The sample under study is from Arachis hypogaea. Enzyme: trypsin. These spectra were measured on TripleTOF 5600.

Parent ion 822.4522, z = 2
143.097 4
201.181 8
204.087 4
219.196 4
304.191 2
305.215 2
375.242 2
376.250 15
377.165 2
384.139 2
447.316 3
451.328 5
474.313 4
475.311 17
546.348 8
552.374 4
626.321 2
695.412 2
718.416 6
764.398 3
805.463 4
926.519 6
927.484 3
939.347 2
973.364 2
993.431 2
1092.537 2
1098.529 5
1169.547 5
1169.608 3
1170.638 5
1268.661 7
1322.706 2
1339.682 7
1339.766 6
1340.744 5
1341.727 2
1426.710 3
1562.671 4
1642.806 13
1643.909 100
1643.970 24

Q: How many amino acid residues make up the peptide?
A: The peptide is 11 residues long.

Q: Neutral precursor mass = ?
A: Applying (m/z − 1.00728) × 2 yields 1642.890 Da.

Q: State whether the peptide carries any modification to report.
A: Yes. Present: an iTRAQ 8-plex tag on the N-terminus and an iTRAQ 8-plex tag on K11.

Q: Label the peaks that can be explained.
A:
y2: 552.374
y6: 926.519
y9: 1169.608
y10: 1268.661
b1: 376.250
b2: 475.311
b3: 546.348
b5: 718.416
b9: 1092.537
y10-NH3^2: 626.321
a2: 447.316
precursor: 1643.909
intact tag: 305.215

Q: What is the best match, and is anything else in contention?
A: [iTRAQ8plex]-AVAGDGTSETK[iTRAQ8plex]
Chance of being right: 0.99

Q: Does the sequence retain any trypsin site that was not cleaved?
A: No missed cleavages.